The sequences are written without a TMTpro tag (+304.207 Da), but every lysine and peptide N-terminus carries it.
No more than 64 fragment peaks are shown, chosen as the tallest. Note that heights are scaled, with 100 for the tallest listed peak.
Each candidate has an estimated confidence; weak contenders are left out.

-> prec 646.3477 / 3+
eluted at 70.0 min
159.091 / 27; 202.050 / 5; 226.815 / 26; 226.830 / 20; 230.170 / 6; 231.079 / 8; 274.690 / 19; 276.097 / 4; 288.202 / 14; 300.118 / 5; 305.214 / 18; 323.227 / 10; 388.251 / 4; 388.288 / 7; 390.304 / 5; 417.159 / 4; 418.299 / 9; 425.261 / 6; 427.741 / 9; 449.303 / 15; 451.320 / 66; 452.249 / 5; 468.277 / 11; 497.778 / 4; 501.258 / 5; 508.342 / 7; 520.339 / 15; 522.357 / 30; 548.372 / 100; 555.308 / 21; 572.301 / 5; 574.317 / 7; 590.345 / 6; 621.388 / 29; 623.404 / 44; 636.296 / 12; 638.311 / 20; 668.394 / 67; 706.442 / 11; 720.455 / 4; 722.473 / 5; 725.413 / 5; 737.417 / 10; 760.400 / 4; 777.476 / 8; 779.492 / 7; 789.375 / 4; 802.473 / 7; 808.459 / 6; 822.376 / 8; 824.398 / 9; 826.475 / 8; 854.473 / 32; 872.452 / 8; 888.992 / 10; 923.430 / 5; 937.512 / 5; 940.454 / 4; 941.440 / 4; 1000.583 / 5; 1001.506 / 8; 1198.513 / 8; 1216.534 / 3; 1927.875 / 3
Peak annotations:
  159.091 Imm-W
  274.690 y2++
  305.214 cleaved tag
  451.320 y1
  468.277 b1
  548.372 y2
  555.308 b2
  668.394 b3
  706.442 y4
  826.475 a4
  854.473 b4
  937.512 b5-CH4SO
  1001.506 b5
Possible identities:
- YSLWM[Oxidation]TESAPK, probability 0.99
Modifications: oxidation on M5
Error: -2.5 ppm
Matched intensity: 45%
Cleavages seen: 8 of 10
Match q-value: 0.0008
Protein match: Putative polyketide cyclase (Bd1923, Q6MLT2)
Taxon: Bdellovibrio bacteriovorus
Neutral mass: 1936.021 Da

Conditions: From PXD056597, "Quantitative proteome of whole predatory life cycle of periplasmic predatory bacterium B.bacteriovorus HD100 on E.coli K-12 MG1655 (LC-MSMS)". The sample comes from Bdellovibrio bacteriovorus HD100. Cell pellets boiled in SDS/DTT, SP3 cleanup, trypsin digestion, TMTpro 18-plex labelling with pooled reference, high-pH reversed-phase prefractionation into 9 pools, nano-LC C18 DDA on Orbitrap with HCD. The sample: strain: HD100 and K-12 MG1655; material: cell pellet; genotype: wild type; medium: Ca/HEPES buffer. Protease for the digest: trypsin. What were the spectra measured on? Orbitrap Fusion Lumos.